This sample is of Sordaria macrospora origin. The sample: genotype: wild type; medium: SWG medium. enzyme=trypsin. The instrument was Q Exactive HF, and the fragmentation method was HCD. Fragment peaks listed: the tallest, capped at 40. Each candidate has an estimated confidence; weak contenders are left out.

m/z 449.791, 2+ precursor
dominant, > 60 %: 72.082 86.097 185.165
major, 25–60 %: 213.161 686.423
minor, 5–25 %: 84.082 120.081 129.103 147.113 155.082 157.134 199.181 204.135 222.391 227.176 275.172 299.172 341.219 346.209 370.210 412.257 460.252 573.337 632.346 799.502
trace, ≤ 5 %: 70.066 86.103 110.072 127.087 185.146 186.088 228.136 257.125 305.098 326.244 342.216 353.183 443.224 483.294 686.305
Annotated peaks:
147.113: y1
204.135: y2
275.172: y3
346.209: y4
460.252: y5
573.337: y6
686.423: y7
799.502: y8
213.161: b2
326.244: b3
129.103: y1-H2O
443.224: y5-NH3
185.165: a2
186.088: int NA
199.181: int LL-CO
227.176: int LL
228.136: int LN
257.125: int NAA
299.172: int LNA
341.219: int LLN
370.210: int LNAA
412.257: int LLNA
72.082: immonium V
84.082: immonium K-NH3
86.097: immonium L/I
Assignment: VLLLNAAGK, 99%
Modifications: none; Calculated mass: 897.5648 Da; Share of listed intensity explained: 89%; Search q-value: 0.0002; Organism: Sordaria macrospora